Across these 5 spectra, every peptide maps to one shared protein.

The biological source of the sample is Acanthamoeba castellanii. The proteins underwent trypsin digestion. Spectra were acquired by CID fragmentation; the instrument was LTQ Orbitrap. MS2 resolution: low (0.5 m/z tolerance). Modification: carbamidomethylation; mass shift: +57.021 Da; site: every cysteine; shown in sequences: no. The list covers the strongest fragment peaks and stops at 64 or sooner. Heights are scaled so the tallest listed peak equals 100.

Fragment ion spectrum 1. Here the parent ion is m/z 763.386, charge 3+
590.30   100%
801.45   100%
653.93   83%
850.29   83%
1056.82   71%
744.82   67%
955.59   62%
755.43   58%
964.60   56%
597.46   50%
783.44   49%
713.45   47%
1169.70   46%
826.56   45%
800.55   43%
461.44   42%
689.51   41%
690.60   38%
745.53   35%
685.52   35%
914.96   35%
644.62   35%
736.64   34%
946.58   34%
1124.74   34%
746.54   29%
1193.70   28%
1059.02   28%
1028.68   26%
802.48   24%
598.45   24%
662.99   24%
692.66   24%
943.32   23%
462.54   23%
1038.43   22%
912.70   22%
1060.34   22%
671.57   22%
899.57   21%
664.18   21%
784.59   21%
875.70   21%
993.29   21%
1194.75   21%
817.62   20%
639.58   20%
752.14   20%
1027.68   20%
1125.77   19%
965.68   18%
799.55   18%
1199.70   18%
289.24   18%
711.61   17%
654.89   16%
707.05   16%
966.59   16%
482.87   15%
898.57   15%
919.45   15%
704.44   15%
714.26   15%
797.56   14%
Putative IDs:
* TLDQEDVPLLSLFQVEGDNR, probability 99%
Assignments: y2 (289.24) | y4 (461.44) | y5 (590.30) | y6 (689.51) | y7 (817.62) | y8 (964.60) | y8^2 (482.87) | y11^2 (639.58) | y13^2 (744.82) | b7 (801.45) | b8 (898.57) | b10 (1124.74) | b12^2 (662.99) | b13^2 (736.64) | b14^2 (800.55) | b15^2 (850.29) | b16^2 (914.96) | b17^2 (943.32) | y7-H2O (799.55) | b7-H2O (783.44) | b11-H2O (1193.70) | b11-H2O^2 (597.46) | b12-H2O^2 (653.93) | b7-H2O 13C (784.59) | b7 13C (802.48) | y8 13C (965.68) | b10 13C (1125.77) | b11-H2O 13C (1194.75)

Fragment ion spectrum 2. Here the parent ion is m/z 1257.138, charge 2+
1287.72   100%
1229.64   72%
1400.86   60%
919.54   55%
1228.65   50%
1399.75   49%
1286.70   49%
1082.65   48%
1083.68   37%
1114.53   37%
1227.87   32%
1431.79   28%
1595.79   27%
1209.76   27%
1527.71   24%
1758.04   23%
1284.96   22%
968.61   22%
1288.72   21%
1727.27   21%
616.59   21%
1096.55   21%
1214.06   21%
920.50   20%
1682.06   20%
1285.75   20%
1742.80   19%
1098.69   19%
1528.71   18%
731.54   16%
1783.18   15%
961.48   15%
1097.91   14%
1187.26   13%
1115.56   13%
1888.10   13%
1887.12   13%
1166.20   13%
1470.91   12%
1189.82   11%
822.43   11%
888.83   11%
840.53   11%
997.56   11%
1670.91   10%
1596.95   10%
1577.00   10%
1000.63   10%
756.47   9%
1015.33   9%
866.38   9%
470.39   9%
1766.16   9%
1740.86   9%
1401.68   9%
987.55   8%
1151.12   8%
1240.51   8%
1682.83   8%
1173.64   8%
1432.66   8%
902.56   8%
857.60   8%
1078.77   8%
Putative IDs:
* IVLTAEETEGALGFYSTDGELLGK, probability 99%
Assignments: y6 (616.59) | y7 (731.54) | y9 (919.54) | y10 (1082.65) | y11 (1229.64) | y12 (1286.70) | y13 (1399.75) | y14 (1470.91) | y15 (1527.71) | y17 (1758.04) | y18 (1887.12) | y22^2 (1151.12) | b7 (756.47) | b8 (857.60) | b11 (1114.53) | b12 (1227.87) | b13 (1284.96) | b14 (1431.79) | b16 (1682.06) | b17 (1783.18) | y9-NH3 (902.56) | y17-NH3 (1740.86) | b9-H2O (968.61) | b11-H2O (1096.55) | b12-H2O (1209.76) | b15-H2O (1577.00) | a5 (470.39) | y9 13C (920.50) | y10 13C (1083.68) | b11 13C (1115.56) | b14 13C (1432.66) | y15 13C (1528.71) | y18 13C (1888.10)

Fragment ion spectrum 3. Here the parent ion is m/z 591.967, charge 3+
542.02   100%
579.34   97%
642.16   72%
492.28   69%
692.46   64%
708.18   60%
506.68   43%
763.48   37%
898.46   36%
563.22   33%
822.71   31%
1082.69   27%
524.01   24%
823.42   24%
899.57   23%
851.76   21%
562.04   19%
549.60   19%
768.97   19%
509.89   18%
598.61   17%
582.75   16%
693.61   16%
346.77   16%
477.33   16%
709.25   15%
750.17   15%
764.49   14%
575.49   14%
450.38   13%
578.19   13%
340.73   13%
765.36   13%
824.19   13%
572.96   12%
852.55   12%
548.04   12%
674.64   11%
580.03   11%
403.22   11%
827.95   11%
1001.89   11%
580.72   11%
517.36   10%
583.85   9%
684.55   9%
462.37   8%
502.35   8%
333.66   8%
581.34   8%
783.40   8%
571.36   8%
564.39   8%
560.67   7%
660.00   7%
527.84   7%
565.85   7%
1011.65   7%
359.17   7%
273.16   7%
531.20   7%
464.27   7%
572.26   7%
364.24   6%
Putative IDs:
* LSSDIDPVAIAISDDSR, probability 99%
Assignments: y4 (492.28) | y5 (579.34) | y6 (692.46) | y6^2 (346.77) | y7 (763.48) | y10^2 (524.01) | b4 (403.22) | b9 (898.46) | b10 (1011.65) | b10^2 (506.68) | b11 (1082.69) | b11^2 (542.02) | b12^2 (598.61) | b13^2 (642.16) | y3-H2O (359.17) | y6 13C (693.61) | y7 13C (764.49) | b9 13C (899.57)

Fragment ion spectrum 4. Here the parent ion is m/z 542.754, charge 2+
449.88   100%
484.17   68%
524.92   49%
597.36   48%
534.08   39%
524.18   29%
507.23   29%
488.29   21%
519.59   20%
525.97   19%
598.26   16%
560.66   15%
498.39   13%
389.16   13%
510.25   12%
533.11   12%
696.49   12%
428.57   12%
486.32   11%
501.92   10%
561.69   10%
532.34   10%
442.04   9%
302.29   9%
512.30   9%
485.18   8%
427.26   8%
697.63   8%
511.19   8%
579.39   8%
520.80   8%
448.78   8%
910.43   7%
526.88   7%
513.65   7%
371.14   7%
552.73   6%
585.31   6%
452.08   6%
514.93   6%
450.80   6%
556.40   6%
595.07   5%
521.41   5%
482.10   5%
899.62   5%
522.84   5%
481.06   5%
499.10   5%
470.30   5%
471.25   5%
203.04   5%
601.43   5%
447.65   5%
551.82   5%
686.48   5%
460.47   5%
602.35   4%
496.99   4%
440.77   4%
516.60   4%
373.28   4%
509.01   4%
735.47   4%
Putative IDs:
* ADSDVLGHDR, probability 99%
Assignments: y3 (427.26) | y4 (484.17) | y5 (597.36) | y6 (696.49) | y8^2 (449.88) | y9^2 (507.23) | b4 (389.16) | b5 (488.29) | b6 (601.43) | b9 (910.43) | y5-H2O (579.39) | y9-H2O^2 (498.39) | b4-H2O (371.14) | b5-H2O (470.30) | precursor-H2O^2 (534.08) | y4 13C (485.18) | y5 13C (598.26)

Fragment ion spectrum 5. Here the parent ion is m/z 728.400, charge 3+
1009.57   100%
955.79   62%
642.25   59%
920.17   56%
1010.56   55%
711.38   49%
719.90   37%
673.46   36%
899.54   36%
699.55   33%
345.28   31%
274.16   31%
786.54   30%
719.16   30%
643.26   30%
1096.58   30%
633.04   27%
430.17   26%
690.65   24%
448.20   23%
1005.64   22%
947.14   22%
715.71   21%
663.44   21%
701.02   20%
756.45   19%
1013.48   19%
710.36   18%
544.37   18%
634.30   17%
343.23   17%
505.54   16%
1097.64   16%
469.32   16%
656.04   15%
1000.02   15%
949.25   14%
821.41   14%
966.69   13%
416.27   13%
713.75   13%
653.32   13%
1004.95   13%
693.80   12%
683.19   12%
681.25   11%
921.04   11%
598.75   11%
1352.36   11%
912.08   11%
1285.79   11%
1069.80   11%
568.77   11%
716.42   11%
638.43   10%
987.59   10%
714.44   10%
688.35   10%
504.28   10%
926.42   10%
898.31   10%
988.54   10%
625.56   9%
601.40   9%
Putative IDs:
* NATTVNAQATAAGIIIEQAAVR, probability 99%
Assignments: y2 (274.16) | y3 (345.28) | y4 (416.27) | y5 (544.37) | y6 (673.46) | y7 (786.54) | y8 (899.54) | y10 (1069.80) | y19^2 (949.25) | b6 (601.40) | b15^2 (699.55) | b19^2 (920.17) | b20^2 (955.79) | b5-H2O (469.32) | b12-H2O (1096.58) | b15-H2O^2 (690.65) | b12-H2O 13C (1097.64)

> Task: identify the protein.
Leucine-binding protein domain-containing protein (ACA1_279470, L8H749).

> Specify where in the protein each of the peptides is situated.
IVLTAEETEGALGFYSTDGELLGK (29-52), LSSDIDPVAIAISDDSR (302-318), TLDQEDVPLLSLFQVEGDNR (460-479), ADSDVLGHDR (493-502), NATTVNAQATAAGIIIEQAAVR (520-541).

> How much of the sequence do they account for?
93 of 586 residues covered (16%).